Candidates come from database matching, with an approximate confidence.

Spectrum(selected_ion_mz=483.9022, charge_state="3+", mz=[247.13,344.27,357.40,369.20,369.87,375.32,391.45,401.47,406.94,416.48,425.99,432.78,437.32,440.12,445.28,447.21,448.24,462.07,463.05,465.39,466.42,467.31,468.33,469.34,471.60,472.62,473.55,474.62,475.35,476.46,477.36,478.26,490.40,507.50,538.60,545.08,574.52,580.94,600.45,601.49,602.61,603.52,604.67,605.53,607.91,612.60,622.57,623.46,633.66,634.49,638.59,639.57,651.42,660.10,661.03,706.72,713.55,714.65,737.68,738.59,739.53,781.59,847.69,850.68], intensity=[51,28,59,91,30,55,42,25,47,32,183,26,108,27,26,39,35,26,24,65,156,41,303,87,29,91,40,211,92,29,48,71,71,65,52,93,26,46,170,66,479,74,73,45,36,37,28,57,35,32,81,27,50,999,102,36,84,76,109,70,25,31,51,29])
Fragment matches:
ion	m/z
y3	375.32
y4	490.40
y9++	545.08
y10++	602.61
y11++	660.10
b2	247.13
b4	475.35
b11++	638.59
b4 isotope	476.46
ID: MDDLKDELDSLR [very high]
Modified residues: none
Formula: C59H100N16O24S
Calculated monoisotopic mass: 1448.6817 Da
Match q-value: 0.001
Order taken from the database: K5-L8, S10-L11

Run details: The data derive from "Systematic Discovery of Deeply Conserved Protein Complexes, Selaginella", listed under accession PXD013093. The material is from Selaginella moellendorffii. Experimental condition: run type: fraction series; material: green tissue; extract: native protein extract, size exclusion chromatography; fraction: SEC fraction 04. The protein sample was treated with trypsin for digestion. Spectra from Orbitrap Fusion Lumos. Low-resolution MS/MS; allow 0.5 m/z on fragment masses.